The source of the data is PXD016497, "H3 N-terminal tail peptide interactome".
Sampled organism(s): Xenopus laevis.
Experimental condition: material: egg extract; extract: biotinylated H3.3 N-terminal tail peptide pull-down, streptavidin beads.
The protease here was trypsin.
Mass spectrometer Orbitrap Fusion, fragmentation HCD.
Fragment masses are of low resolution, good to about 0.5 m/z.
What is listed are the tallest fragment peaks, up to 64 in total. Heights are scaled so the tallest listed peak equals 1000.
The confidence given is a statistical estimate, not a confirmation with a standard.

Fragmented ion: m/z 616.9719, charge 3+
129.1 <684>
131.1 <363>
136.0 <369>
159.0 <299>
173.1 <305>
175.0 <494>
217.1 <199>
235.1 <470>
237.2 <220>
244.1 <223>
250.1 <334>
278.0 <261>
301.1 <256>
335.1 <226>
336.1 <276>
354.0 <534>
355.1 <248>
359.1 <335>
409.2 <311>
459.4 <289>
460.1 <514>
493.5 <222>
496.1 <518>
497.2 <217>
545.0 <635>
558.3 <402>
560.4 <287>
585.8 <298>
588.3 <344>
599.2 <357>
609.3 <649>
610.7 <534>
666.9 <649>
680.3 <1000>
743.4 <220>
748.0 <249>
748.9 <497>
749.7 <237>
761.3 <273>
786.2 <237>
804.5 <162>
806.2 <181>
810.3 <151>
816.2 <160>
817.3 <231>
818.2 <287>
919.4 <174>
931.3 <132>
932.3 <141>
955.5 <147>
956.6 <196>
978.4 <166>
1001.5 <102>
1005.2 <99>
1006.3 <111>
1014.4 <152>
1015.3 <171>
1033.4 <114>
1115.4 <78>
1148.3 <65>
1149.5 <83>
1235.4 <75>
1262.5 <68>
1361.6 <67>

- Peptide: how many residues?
  16 residues.

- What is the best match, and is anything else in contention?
  TDHYALDDTHALHLAR
Probability: 99%

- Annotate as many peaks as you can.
  136.0 [imm. Y], 175.0 [y1], 217.1 [b2], 336.1 [b3-18], 354.0 [b3], 359.1 [y3], 409.2 [y7^2 or b7^2], 460.1 [y8^2], 496.1 [y4], 497.2 [y4+i], 545.0 [y14^3], 609.3 [y5], 666.9 [y12^2], 680.3 [y6], 748.9 [y13^2], 816.2 [b7], 817.3 [y7 or y14^2], 931.3 [b8], 1033.4 [y9], 1148.3 [y10]